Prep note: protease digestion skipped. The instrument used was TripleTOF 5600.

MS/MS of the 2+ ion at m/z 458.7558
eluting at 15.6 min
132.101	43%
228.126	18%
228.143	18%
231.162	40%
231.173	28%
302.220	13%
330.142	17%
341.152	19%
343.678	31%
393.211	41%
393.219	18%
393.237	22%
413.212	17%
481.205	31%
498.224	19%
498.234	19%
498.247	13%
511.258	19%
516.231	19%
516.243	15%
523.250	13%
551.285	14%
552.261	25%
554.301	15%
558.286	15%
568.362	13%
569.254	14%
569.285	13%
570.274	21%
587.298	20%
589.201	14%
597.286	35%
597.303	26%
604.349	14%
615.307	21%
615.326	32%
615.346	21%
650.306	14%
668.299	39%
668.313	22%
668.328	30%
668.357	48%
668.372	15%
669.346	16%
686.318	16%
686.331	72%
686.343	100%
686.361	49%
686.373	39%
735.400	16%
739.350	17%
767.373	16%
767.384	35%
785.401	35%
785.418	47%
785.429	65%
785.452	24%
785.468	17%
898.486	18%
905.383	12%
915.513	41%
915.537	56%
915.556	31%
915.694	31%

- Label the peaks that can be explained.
  686.343 b7, 785.418 b8, 132.101 y1, 767.384 b8-18, 668.328 b7-18, 231.173 y2, 597.303 b6-18, 615.307 b6, 498.234 b5-18, 228.126 b2, 330.142 internal QNS, 669.346 b7-17, 516.243 b5

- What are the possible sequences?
  VQNSSVAVL - very strong

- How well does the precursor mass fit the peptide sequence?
  The calculated m/z comes out at 458.7585, for an error of -6.0 ppm.